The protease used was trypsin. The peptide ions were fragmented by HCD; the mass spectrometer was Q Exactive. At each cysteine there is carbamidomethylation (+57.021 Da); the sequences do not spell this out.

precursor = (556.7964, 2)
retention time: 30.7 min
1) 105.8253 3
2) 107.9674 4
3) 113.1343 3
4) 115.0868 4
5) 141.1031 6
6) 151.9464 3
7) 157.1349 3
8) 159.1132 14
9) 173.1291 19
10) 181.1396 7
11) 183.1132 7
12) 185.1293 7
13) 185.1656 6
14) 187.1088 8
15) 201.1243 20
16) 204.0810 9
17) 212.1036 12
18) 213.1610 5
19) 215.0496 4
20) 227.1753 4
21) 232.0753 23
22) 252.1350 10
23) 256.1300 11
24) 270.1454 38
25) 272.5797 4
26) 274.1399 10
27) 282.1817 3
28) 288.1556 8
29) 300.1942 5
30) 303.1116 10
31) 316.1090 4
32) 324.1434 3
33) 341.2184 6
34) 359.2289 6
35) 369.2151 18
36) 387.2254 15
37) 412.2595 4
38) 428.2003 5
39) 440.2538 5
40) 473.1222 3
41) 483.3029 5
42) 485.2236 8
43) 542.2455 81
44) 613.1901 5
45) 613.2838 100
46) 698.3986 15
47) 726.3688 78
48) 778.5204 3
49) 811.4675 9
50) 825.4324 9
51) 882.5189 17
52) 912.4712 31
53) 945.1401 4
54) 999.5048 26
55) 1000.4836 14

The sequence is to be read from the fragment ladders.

Precursor: m/z 556.7964; charge: 2+; neutral mass: 1111.578 Da.

Start at 19.018 (water plus a proton) and follow the y series from the C-terminus:
y1 181.1396: +162.1218 = R(+6.02)
y3 428.2003: +247.0607 = a gap consistent with C(+57.02) + S
y4 485.2236: +57.0233 = G
y5 542.2455: +57.0219 = G
y6 613.2838: +71.0383 = A
y7 726.3688: +113.0850 = L/I
y8 825.4324: +99.0636 = V
y9 912.4712: +87.0388 = S
y10 999.5048: +87.0336 = S
Last y -> MH+ (whole peptide): 113.08 = L/I

b-ion ladder, read starting at the N-terminus, from a single proton (1.007):
b2 201.1243: +200.1170 = a gap consistent with L/I + S, or T + V
b3 288.1556: +87.0313 = S
b4 387.2254: +99.0698 = V

Sequence with mass gaps: LSSVLAGG<247.0607>R(+6.02). L stands for leucine or isoleucine, which have the same mass.

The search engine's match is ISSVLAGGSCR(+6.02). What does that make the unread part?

Gap 247.0607 -> SC(+57.02) (247.063)
Calculated mass 1111.575 Da; observed 1111.578 Da.

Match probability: 99%
Peak annotations: 613.2838 (y6), 542.2455 (y5), 726.3688 (y7), 270.1454 (b3-H2O), 912.4712 (y9), 999.5048 (y10), 201.1243 (b2), 173.1291 (a2), 369.2151 (b4-H2O), 387.2254 (b4), 159.1132 (int(SV-CO)), 256.1300 (int(SSV-H2O)), 274.1399 (int(SSV)), 825.4324 (y8), 288.1556 (b3), 187.1088 (int(SV)), 485.2236 (y4), 183.1132 (b2-H2O), 185.1293 (int(LA)), 181.1396 (y1), 341.2184 (int(VLAG)), 359.2289 (a4), 185.1656 (int(VL-CO)), 300.1942 (int(SVL)), 213.1610 (int(VL)), 428.2003 (y3), 157.1349 (int(LA-CO)), 282.1817 (int(SVL-H2O)), 324.1434 (y2-NH3)